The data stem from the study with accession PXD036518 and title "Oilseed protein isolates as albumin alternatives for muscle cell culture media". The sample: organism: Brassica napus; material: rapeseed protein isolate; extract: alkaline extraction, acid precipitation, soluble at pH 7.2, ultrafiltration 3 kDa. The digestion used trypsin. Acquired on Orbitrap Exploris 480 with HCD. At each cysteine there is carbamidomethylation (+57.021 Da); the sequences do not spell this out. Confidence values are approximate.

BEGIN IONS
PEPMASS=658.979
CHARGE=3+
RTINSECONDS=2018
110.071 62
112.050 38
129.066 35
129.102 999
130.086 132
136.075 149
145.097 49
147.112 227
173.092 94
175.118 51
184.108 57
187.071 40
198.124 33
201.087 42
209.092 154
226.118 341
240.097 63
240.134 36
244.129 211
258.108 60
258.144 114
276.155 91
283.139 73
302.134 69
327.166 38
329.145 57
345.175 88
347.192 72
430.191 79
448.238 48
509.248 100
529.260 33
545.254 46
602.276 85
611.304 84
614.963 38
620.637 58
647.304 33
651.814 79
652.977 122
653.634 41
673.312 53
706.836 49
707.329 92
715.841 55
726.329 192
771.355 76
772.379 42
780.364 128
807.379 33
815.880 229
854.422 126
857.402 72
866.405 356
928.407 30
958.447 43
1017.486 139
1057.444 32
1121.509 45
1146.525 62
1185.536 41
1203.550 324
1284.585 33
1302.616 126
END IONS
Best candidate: DKTAEQVGEYKDYTAEK
ID confidence: 99%
Calculated mass: 1973.9218 Da; Intensity explained: 87%; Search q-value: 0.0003; Protein: (rape) hypothetical protein (DARMORV10_A04P06430.1, A0A817AJF9); Residues: 136-152; Organism: Brassica napus; Neutral mass: 1973.915 Da
Peak identities:
mz,ion
129.102,y1-H2O
130.086,y1-NH3
136.075,immonium Y
147.112,y1
173.092,b3^2
187.071,internal-GE
201.087,internal-AE
226.118,b2-H2O
240.097,internal-EQ-H2O
244.129,b2
258.108,internal-EQ
258.144,y2-H2O
276.155,y2
302.134,internal-TAE
327.166,b3-H2O
329.145,internal-AEQ
345.175,b3
347.192,y3
430.191,internal-TAEQ
448.238,y4
509.248,y8^2
545.254,b5
602.276,y10^2
611.304,y5
620.637,y16^3
651.814,y11^2
652.977,precursor-H2O^3
673.312,b6
706.836,y12-H2O^2
707.329,y12-NH3^2
715.841,y12^2
726.329,y6
771.355,y13-H2O^2
772.379,b7
780.364,y13^2
815.880,y14^2
854.422,y7
857.402,y15-H2O^2
866.405,y15^2
958.447,b9
1017.486,y8
1121.509,b10
1146.525,y9
1185.536,y10-H2O
1203.550,y10
1302.616,y11